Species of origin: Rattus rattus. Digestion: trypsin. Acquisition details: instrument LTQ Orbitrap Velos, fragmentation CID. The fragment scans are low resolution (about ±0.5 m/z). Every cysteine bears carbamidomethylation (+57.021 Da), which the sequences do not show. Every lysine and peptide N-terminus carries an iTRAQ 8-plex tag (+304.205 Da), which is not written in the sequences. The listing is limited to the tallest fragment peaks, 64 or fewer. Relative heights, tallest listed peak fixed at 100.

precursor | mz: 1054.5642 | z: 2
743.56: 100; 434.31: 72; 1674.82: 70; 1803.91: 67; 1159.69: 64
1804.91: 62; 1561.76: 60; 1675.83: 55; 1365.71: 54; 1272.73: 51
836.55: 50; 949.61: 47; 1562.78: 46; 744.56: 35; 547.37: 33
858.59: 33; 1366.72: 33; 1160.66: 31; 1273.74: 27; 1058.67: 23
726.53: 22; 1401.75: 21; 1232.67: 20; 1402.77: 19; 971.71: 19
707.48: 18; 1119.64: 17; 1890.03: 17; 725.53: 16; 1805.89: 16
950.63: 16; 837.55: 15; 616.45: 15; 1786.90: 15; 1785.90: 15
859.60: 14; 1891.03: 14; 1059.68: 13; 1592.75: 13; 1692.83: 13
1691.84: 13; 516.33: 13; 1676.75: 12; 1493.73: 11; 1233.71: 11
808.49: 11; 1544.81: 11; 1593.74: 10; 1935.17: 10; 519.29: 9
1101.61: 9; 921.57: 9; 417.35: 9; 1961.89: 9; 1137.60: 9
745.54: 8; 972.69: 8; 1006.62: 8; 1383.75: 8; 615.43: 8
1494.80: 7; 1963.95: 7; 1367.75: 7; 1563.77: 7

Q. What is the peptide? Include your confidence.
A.
1. EICELTSIDQVVLER, 99%

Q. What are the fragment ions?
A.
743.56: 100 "y6"; 434.31: 72 "b1"; 1674.82: 70 "y14"; 1803.91: 67 "?"; 1159.69: 64 "y10"
1804.91: 62 "?"; 1561.76: 60 "y13"; 1675.83: 55 "y14+i"; 1365.71: 54 "b9"; 1272.73: 51 "y11"
836.55: 50 "b4"; 949.61: 47 "b5"; 1562.78: 46 "y13+i"; 744.56: 35 "y6+i"; 547.37: 33 "b2"
858.59: 33 "y7"; 1366.72: 33 "b9+i"; 1160.66: 31 "y10+i"; 1273.74: 27 "y11+i"; 1058.67: 23 "y9"
726.53: 22 "y6-17"; 1401.75: 21 "y12"; 1232.67: 20 "b8-18"; 1402.77: 19 "y12+i"; 971.71: 19 "y8"
707.48: 18 "b3"; 1119.64: 17 "b7-18"; 1890.03: 17 "?"; 725.53: 16 "y6-18"; 1805.89: 16 "?"
950.63: 16 "b5+i"; 837.55: 15 "b4+i"; 616.45: 15 "?"; 1786.90: 15 "?"; 1785.90: 15 "?"
859.60: 14 "y7+i"; 1891.03: 14 "?"; 1059.68: 13 "y9+i"; 1592.75: 13 "b11"; 1692.83: 13 "b12+i"
1691.84: 13 "b12"; 516.33: 13 "y4"; 1676.75: 12 "?"; 1493.73: 11 "b10"; 1233.71: 11 "b8-18+i"
808.49: 11 "a4"; 1544.81: 11 "y13-17"; 1593.74: 10 "b11+i"; 1935.17: 10 "?"; 519.29: 9 "a2"
1101.61: 9 "?"; 921.57: 9 "a5"; 417.35: 9 "y3"; 1961.89: 9 "?"; 1137.60: 9 "b7"
745.54: 8 "?"; 972.69: 8 "y8+i"; 1006.62: 8 "?"; 1383.75: 8 "y12-18"; 615.43: 8 "y5"
1494.80: 7 "b10+i"; 1963.95: 7 "?"; 1367.75: 7 "?"; 1563.77: 7 "?"

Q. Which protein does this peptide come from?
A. Unconventional myosin-Ib (Myo1b, Q05096, Rattus norvegicus), residues 308 to 322.

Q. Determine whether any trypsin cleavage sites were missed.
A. No missed cleavages.